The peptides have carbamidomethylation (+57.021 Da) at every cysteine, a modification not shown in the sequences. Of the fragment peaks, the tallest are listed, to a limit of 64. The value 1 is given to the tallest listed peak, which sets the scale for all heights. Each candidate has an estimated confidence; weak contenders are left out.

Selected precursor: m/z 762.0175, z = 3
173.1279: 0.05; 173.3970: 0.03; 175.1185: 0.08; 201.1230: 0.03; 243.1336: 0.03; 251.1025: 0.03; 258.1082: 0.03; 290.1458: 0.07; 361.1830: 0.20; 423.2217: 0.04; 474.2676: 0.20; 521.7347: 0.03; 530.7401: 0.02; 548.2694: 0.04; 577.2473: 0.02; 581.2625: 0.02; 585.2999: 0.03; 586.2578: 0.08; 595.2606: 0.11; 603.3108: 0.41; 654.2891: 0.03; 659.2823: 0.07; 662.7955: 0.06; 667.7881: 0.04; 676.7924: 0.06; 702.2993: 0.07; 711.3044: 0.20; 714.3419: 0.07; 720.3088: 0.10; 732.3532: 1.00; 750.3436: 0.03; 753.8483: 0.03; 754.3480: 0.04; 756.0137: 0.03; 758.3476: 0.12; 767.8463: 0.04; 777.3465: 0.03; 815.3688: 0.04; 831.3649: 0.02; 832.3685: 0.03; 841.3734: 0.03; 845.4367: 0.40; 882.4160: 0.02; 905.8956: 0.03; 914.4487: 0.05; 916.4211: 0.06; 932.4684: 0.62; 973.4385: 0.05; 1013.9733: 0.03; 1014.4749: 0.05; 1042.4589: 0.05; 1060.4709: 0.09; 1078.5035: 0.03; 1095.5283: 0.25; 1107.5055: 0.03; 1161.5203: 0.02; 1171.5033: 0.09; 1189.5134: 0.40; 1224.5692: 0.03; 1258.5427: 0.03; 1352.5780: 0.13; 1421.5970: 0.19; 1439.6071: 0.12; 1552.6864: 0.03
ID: AGETYHVGTGSEYSIEEIADR
Confidence in the match: 0.99
Modified residues: none | Theoretical neutral mass: 2283.0291 Da | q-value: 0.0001 | Protein: dTDP-glucose 4,6-dehydratase (rffG1, A0A0D8FY04) | Measured neutral mass: 2283.031 Da | Order taken from the database: A1-G2, T4-H6
Interpreted peaks: y6 = 732.3532; y8 = 932.4684; y5 = 603.3108; y7 = 845.4367; b12 = 1189.5134; y9 = 1095.5283; b14-H2O 2+ = 711.3044; y4 = 474.2676; y3 = 361.1830; b14-H2O = 1421.5970; b13 = 1352.5780; b14 = 1439.6071; b7 = 758.3476; b12 2+ = 595.2606; b14 2+ = 720.3088; b12-H2O = 1171.5033; b11 = 1060.4709; b12-H2O 2+ = 586.2578; y1 = 175.1185; b6 = 659.2823; y2 = 290.1458; y6-H2O = 714.3419; b13 2+ = 676.7924; b9 = 916.4211; b10 = 973.4385; int. SI-CO = 173.1279; b11-H2O = 1042.4589; y18 2+ 13C = 1014.4749; b13-H2O 2+ = 667.7881; b8 = 815.3688; b15-H2O 2+ = 767.8463; y7 2+ = 423.2217; y9 2+ = 548.2694; b11-H2O 2+ = 521.7347; b15 = 1552.6864; y10 = 1224.5692; b16 2+ = 841.3734; y5-H2O = 585.2999; y18 2+ = 1013.9733; b17 2+ = 905.8956; int. IE = 243.1336; b16-H2O 2+ = 832.3685; int. YS = 251.1025; b3 = 258.1082; prec-H2O 3+ = 756.0137; y19 2+ = 1078.5035; int. SI = 201.1230; a12 = 1161.5203; b11 2+ = 530.7401

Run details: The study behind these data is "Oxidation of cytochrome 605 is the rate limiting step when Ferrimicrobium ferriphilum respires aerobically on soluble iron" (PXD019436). The analysed material came from Ferrimicrobium acidiphilum DSM 19497. The enzyme used for digestion was trypsin. Peptides were fragmented with HCD and the spectra were recorded on Orbitrap Fusion.